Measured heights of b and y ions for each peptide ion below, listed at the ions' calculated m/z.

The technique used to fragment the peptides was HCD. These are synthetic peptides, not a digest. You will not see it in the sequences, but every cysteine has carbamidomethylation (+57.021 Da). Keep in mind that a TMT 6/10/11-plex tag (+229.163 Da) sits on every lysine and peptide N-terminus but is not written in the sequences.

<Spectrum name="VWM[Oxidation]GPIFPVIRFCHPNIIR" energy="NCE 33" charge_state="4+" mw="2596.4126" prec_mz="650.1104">
<ions>
  <p mz="175.12" intensity="4" ann="y1"/>
  <p mz="258.17" intensity="1" ann="y4++"/>
  <p mz="306.70" intensity="11" ann="y5++"/>
  <p mz="329.24" intensity="4" ann="b1"/>
  <p mz="401.29" intensity="1" ann="y3"/>
  <p mz="507.95" intensity="19" ann="y12+++"/>
  <p mz="515.32" intensity="9" ann="b2"/>
  <p mz="556.98" intensity="10" ann="y13+++"/>
  <p mz="612.38" intensity="9" ann="y5"/>
  <p mz="627.02" intensity="2" ann="y15+++"/>
  <p mz="662.35" intensity="7" ann="b3"/>
  <p mz="663.37" intensity="7" ann="y10++"/>
  <p mz="712.90" intensity="6" ann="y11++"/>
  <p mz="719.37" intensity="38" ann="b4"/>
  <p mz="761.43" intensity="100" ann="y12++"/>
  <p mz="834.96" intensity="37" ann="y13++"/>
  <p mz="891.50" intensity="8" ann="y14++"/>
  <p mz="929.51" intensity="12" ann="b6"/>
  <p mz="940.03" intensity="7" ann="y15++"/>
  <p mz="968.54" intensity="7" ann="y16++"/>
  <p mz="993.53" intensity="2" ann="b14++"/>
  <p mz="1076.58" intensity="2" ann="b7"/>
</ions>
</Spectrum>

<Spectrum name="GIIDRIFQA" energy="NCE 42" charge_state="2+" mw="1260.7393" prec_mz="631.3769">
<ions>
  <p mz="218.11" intensity="21" ann="y2"/>
  <p mz="287.19" intensity="49" ann="b1"/>
  <p mz="365.18" intensity="9" ann="y3"/>
  <p mz="392.75" intensity="79" ann="b5++"/>
  <p mz="400.28" intensity="90" ann="b2"/>
  <p mz="449.29" intensity="9" ann="b6++"/>
  <p mz="513.36" intensity="72" ann="b3"/>
  <p mz="522.82" intensity="16" ann="b7++"/>
  <p mz="586.85" intensity="18" ann="b8++"/>
  <p mz="628.39" intensity="100" ann="b4"/>
  <p mz="634.37" intensity="84" ann="y5"/>
  <p mz="749.39" intensity="10" ann="y6"/>
  <p mz="862.48" intensity="19" ann="y7"/>
  <p mz="975.56" intensity="9" ann="y8"/>
</ions>
</Spectrum>

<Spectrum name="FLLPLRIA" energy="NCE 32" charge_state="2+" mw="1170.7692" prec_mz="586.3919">
<ions>
  <p mz="203.14" intensity="11" ann="y2"/>
  <p mz="359.24" intensity="3" ann="y3"/>
  <p mz="377.24" intensity="32" ann="b1"/>
  <p mz="485.33" intensity="100" ann="b6++"/>
  <p mz="490.32" intensity="29" ann="b2"/>
  <p mz="541.87" intensity="18" ann="b7++"/>
  <p mz="569.38" intensity="32" ann="y5"/>
  <p mz="603.41" intensity="84" ann="b3"/>
  <p mz="682.46" intensity="17" ann="y6"/>
  <p mz="700.46" intensity="2" ann="b4"/>
  <p mz="795.55" intensity="22" ann="y7"/>
  <p mz="813.54" intensity="10" ann="b5"/>
</ions>
</Spectrum>